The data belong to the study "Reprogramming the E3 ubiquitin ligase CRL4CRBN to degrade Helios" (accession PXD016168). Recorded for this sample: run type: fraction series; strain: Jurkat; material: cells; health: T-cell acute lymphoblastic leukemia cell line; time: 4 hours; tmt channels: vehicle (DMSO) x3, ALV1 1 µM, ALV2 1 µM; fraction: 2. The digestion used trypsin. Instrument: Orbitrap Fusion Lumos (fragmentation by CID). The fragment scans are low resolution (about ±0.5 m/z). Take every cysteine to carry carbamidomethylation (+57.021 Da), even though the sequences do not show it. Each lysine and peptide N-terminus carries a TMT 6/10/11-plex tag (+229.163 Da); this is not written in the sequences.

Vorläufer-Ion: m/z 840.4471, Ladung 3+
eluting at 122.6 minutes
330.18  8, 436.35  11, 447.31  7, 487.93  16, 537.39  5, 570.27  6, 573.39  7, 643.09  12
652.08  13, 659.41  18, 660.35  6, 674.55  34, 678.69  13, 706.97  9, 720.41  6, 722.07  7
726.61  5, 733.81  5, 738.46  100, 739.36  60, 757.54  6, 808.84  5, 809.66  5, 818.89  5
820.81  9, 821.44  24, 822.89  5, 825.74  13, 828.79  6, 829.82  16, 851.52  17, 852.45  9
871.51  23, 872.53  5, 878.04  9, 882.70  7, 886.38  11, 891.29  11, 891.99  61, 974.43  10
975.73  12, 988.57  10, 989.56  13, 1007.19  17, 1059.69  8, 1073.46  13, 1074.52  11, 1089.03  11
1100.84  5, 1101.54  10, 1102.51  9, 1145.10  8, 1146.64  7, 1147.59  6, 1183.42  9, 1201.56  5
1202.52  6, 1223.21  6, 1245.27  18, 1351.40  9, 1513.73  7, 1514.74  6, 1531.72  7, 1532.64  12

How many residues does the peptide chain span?
The peptide has 23 residues.

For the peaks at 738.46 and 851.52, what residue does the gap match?
The gap is 113.06, which matches leucine or isoleucine (L/I), residue mass 113.08.

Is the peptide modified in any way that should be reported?
Modifications to report: none.

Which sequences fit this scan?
{"SPTMEQAVQTASAHLPAPAAVGR": "99%"}

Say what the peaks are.
b7++ (487.93), y6 (570.27), y8-H2O (720.41), b12-H2O++ (722.07), y8 (738.46), y8 13C (739.36), y17++ (808.84), y9 (851.52), y9 13C (852.45), b6-NH3 (886.38), b15++ (891.29), b7 (974.43), b17++ (975.73), y10 (988.57), y11 or b19++ (1059.69), b8 (1073.46), b8 13C (1074.52), y12 (1146.64), y12 13C (1147.59), b9 (1201.56), b13-H2O (1513.73), b13 (1531.72)

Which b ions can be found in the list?
b7, b8, b9, b13, b15 and b17.

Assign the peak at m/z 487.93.
The ion b7++ gives the peak at m/z 487.93; it corresponds to the first 7 residues (SPTMEQA), charge 2+.